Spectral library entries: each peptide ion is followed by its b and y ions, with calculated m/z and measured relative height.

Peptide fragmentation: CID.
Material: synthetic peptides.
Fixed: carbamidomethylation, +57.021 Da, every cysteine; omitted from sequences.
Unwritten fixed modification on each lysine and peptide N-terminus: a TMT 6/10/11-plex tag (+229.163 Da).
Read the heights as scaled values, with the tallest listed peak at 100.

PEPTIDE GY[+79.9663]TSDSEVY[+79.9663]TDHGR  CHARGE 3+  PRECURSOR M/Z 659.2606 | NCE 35
185.103 | 1 [y(3)++]
232.140 | 19 [y(2)]
242.617 | 3 [y(4)++]
287.192 | 3 [b(1)]
293.141 | 5 [y(5)++]
369.199 | 45 [y(3)]
414.655 | 23 [y(6)++]
464.190 | 82 [y(7)++]
484.226 | 28 [y(4)]
528.711 | 29 [y(8)++]
530.221 | 26 [b(2)]
572.227 | 99 [y(9)++]
585.274 | 77 [y(5)]
629.740 | 64 [y(10)++]
631.269 | 97 [b(3)]
673.256 | 6 [y(11)++]
718.301 | 16 [b(4)]
723.780 | 6 [y(12)++]
828.304 | 91 [y(6)]
833.328 | 100 [b(5)]
845.295 | 10 [y(13)++]
872.821 | 19 [b(12)++]
901.331 | 23 [b(13)++]
920.360 | 20 [b(6)]
927.372 | 49 [y(7)]
1049.403 | 48 [b(7)]
1056.415 | 6 [y(8)]
1143.447 | 10 [y(9)]
1148.471 | 15 [b(8)]
1391.501 | 2 [b(9)]
1607.575 | 3 [b(11)]

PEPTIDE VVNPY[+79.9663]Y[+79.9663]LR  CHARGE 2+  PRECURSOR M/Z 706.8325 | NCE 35
288.203 | 3 [y(2)]
329.239 | 56 [b(1)]
428.307 | 77 [b(2)]
436.161 | 3 [y(5)++]
531.233 | 4 [y(3)]
542.350 | 100 [b(3)]
639.403 | 3 [b(4)]
774.262 | 7 [y(4)]
871.315 | 95 [y(5)]
882.432 | 7 [b(5)]
985.358 | 85 [y(6)]
1084.426 | 44 [y(7)]
1125.462 | 6 [b(6)]
1238.546 | 16 [b(7)]

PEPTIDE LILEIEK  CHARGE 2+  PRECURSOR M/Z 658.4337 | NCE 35
343.254 | 55 [b(1)]
376.276 | 41 [y(1)]
456.338 | 62 [b(2)]
487.310 | 5 [y(6)++]
505.318 | 38 [y(2)]
569.422 | 43 [b(3)]
618.402 | 58 [y(3)]
698.465 | 70 [b(4)]
747.445 | 54 [y(4)]
811.549 | 31 [b(5)]
860.529 | 100 [y(5)]
940.592 | 36 [b(6)]
973.613 | 76 [y(6)]

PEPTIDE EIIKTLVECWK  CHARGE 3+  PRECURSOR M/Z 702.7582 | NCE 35
359.213 | 15 [b(1)]
361.696 | 2 [y(3)++]
376.276 | 38 [y(1)]
472.297 | 38 [b(2)]
475.752 | 2 [y(5)++]
522.347 | 50 [b(5)++]
532.294 | 2 [y(6)++]
562.355 | 23 [y(2)]
578.889 | 100 [b(6)++]
585.381 | 9 [b(3)]
628.423 | 89 [b(7)++]
692.944 | 48 [b(8)++]
722.386 | 36 [y(3)]
761.447 | 23 [y(8)++]
772.960 | 27 [b(9)++]
817.989 | 24 [y(9)++]
851.428 | 55 [y(4)]
865.999 | 9 [b(10)++]
874.531 | 38 [y(10)++]
942.639 | 3 [b(4)]
950.497 | 44 [y(5)]
1043.687 | 2 [b(5)]
1063.581 | 9 [y(6)]
1156.771 | 3 [b(6)]
1164.628 | 9 [y(7)]
1255.839 | 3 [b(7)]
1384.882 | 3 [b(8)]

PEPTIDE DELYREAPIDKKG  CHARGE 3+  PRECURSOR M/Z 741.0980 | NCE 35
345.197 | 11 [b(1)]
395.781 | 46 [y(3)++]
433.297 | 4 [y(2)]
453.295 | 8 [y(4)++]
474.240 | 10 [b(2)]
509.837 | 2 [y(5)++]
518.269 | 10 [b(6)++]
553.788 | 5 [b(7)++]
558.363 | 12 [y(6)++]
587.324 | 8 [b(3)]
593.882 | 15 [y(7)++]
602.314 | 5 [b(8)++]
658.856 | 12 [b(9)++]
716.370 | 100 [b(10)++]
750.387 | 6 [b(4)]
790.555 | 86 [y(3)]
817.985 | 5 [y(10)++]
874.527 | 12 [y(11)++]
894.998 | 2 [b(11)++]
905.582 | 5 [y(4)]
906.488 | 5 [b(5)]
939.048 | 26 [y(12)++]
1018.666 | 4 [y(5)]
1035.531 | 15 [b(6)]
1106.568 | 5 [b(7)]
1115.719 | 8 [y(6)]
1186.756 | 5 [y(7)]
1315.799 | 2 [y(8)]
1316.705 | 2 [b(9)]
1431.732 | 21 [b(10)]

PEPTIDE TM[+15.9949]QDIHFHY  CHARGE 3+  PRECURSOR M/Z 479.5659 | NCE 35
182.081 | 21 [y(1)]
302.137 | 26 [y(4)++]
319.140 | 11 [y(2)]
331.218 | 3 [b(1)]
358.679 | 100 [y(5)++]
416.193 | 3 [y(6)++]
466.208 | 21 [y(3)]
486.245 | 8 [b(6)++]
559.779 | 21 [b(7)++]
603.267 | 34 [y(4)]
606.312 | 8 [b(3)]
628.308 | 55 [b(8)++]
716.352 | 11 [y(5)]
721.339 | 55 [b(4)]
831.378 | 5 [y(6)]
834.423 | 13 [b(5)]
1118.550 | 3 [b(7)]

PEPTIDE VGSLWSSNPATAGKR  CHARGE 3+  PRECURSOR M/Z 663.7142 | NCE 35
266.692 | 2 [y(2)++]
295.203 | 4 [y(3)++]
329.239 | 15 [b(1)]
330.721 | 3 [y(4)++]
381.245 | 3 [y(5)++]
386.260 | 12 [b(2)]
416.764 | 3 [y(6)++]
465.290 | 29 [y(7)++]
473.292 | 14 [b(3)]
522.312 | 10 [y(8)++]
532.377 | 3 [y(2)]
565.828 | 8 [y(9)++]
586.376 | 37 [b(4)]
589.398 | 13 [y(3)]
609.344 | 37 [y(10)++]
660.435 | 2 [y(4)]
702.383 | 46 [y(11)++]
758.925 | 23 [y(12)++]
761.483 | 14 [y(5)]
772.456 | 31 [b(5)]
802.441 | 18 [y(13)++]
830.952 | 100 [y(14)++]
832.520 | 40 [y(6)]
859.488 | 14 [b(6)]
908.012 | 52 [b(14)++]
929.573 | 32 [y(7)]
946.520 | 9 [b(7)]
1043.616 | 8 [y(8)]
1060.562 | 31 [b(8)]
1130.648 | 4 [y(9)]
1217.680 | 6 [y(10)]
1329.700 | 1 [b(11)]
1400.737 | 1 [b(12)]
1457.759 | 2 [b(13)]